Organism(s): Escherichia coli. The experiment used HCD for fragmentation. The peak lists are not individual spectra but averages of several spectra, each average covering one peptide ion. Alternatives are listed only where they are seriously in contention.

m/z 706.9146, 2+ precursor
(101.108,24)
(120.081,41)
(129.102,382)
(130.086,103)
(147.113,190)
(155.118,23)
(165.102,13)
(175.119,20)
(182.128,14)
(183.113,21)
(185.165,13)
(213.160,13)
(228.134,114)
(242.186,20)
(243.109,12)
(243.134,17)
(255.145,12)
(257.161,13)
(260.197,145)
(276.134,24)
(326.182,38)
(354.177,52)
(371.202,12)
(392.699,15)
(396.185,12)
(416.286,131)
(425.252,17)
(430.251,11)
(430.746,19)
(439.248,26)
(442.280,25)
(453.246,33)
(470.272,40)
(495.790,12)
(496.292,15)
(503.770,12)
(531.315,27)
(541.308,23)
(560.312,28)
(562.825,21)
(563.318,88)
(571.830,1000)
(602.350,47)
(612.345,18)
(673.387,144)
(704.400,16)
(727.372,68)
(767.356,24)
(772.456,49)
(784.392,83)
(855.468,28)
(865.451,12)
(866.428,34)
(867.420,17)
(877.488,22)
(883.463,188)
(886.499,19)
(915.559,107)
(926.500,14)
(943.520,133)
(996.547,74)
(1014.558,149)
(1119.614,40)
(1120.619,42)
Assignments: 147.11 is y1 +K, 260.20 is y2 +I, 416.29 is y4 +GV, 531.32 is y5 +D, 602.35 is y6 +A, 673.39 is y7 +A, 772.46 is y8 +V, 886.50 is y9 +N, 943.52 is y10 +G, 1014.56 is y11 +A, 571.83 is y12 2+ +K, 129.10 is y1-H2O, 130.09 is y1-NH3, 242.19 is y2-H2O, 926.50 is y10-NH3, 996.55 is y11-H2O, 562.83 is y12-H2O 2+, 563.32 is y12-NH3 2+, 185.17 is internal VI-CO, 213.16 is internal VI, 243.11 is internal AGN, 257.16 is internal KAG, 371.20 is internal KAGN, 101.11 is immonium K
Top hit: AAKKAGNVAADGVIK [99%]
PTMs: none
Calculated mass: 1411.8147 Da
Share of listed intensity explained: 67%
Protein: Elongation factor Ts (tsf, P0A6P1)
Location: 49-63
Protein's organism: Escherichia coli